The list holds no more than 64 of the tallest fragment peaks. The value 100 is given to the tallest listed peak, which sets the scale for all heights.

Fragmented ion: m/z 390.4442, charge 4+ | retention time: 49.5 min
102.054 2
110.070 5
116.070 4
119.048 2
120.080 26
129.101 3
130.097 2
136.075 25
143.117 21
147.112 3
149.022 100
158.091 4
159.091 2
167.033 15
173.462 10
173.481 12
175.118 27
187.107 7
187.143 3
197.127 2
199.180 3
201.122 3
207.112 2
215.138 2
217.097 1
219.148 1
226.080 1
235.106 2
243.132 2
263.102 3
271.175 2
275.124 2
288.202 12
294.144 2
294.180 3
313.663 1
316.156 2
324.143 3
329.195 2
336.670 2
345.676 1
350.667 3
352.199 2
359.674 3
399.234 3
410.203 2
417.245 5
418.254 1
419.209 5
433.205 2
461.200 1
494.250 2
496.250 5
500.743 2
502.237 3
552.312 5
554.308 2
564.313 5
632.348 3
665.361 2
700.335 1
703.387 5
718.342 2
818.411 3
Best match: [+57.0215]-IWHHSFYNELR (prob. 60%); else IWH[+57.0215]HSFYNELR (prob. 10%)
Neutral mass: 1557.748 Da
Assignments for the leading candidate:
102.054 E immonium
110.070 H immonium
120.080 F immonium
136.075 Y immonium
143.117 a1
158.091 y1-NH3
159.091 W immonium
175.118 y1
271.175 y2-NH3
288.202 y2
316.156 b4++
329.195 a2
350.667 b5-H2O++
359.674 b5++
399.234 y3-H2O
417.245 y3
433.205 b6++
461.200 internal-WHH
494.250 b3
700.335 b5-H2O
718.342 b5

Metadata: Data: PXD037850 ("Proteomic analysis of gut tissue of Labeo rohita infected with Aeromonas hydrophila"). Source organism: Labeo rohita. Experimental condition: material: intestine tissue; treatment: vehicle (PBS injection); time: 48 hours post infection. The peptides come from proteins digested with trypsin. MS2 spectra: HCD, acquired on Orbitrap Fusion.